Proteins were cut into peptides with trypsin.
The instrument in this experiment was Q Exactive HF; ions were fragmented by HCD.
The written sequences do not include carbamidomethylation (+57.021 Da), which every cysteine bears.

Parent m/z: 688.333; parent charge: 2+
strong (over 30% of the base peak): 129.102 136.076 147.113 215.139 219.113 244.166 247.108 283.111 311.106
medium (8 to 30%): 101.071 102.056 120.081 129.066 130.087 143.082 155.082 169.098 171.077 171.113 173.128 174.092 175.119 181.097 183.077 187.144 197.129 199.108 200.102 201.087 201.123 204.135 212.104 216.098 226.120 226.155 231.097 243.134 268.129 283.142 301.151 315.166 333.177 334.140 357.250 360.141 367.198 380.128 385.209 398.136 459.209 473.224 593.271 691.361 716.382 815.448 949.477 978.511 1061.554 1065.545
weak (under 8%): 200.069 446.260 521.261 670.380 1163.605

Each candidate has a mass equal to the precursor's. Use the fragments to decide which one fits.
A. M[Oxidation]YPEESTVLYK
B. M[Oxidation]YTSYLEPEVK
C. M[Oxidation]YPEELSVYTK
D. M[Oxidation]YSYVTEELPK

D fits best.

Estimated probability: 99%
What each peak is:
y1: 147.11
y2: 244.17
y3: 357.25
y6: 716.38
y7: 815.45
y8: 978.51
y9: 1065.55
b2: 311.11
b3: 398.14
y1-H2O: 129.10
y1-NH3: 130.09
y2-H2O: 226.16
b2-CH4SO: 247.11
b3-CH4SO: 334.14
b3-H2O: 380.13
a2: 283.11
int TEE: 360.14
int VTEE: 459.21
int TEEL: 473.22
immonium E: 102.06
immonium Y: 136.08